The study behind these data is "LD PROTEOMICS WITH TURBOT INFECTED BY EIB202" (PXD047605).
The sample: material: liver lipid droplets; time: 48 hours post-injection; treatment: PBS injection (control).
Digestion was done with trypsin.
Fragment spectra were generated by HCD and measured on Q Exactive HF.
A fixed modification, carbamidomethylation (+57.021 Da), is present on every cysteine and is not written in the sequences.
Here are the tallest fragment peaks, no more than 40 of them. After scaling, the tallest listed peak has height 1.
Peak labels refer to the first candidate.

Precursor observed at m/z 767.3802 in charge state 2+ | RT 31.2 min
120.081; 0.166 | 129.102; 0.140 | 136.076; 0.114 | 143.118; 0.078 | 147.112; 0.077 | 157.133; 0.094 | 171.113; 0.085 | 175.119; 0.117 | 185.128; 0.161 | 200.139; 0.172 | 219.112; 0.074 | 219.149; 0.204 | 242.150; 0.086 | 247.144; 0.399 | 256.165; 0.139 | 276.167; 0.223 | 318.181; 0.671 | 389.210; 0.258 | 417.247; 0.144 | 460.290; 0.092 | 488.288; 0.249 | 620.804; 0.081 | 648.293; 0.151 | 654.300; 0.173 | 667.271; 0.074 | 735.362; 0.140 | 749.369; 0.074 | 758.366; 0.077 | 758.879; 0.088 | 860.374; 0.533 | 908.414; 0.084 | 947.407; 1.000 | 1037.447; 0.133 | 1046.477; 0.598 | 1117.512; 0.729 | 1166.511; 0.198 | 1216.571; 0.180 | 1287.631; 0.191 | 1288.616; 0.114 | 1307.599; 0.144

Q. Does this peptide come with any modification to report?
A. No.

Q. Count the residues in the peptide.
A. 14 residues in total.

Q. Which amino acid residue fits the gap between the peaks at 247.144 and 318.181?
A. Spacing 71.037 -> alanine (A), residue mass 71.037.

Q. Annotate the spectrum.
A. 175.119 = y1 +R; 276.167 = y2 +T; 648.293 = y5 +QED; 860.374 = y7 +PD; 947.407 = y8 +S; 1046.477 = y9 +V; 1117.512 = y10 +A; 1216.571 = y11 +V; 247.144 = b2 +VF; 318.181 = b3 +A; 417.247 = b4 +V; 488.288 = b5 +A; 219.149 = a2; 460.290 = a5; 143.118 = int. AV-28; 171.113 = int. AV; 219.112 = int. FA; 242.150 = int. AVA; 120.081 = imm F

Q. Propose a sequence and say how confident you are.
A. VFAVAVSPDQEDTR
How sure: 99%

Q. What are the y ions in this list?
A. y1, y2, y5, y7, y8, y9, y10 and y11.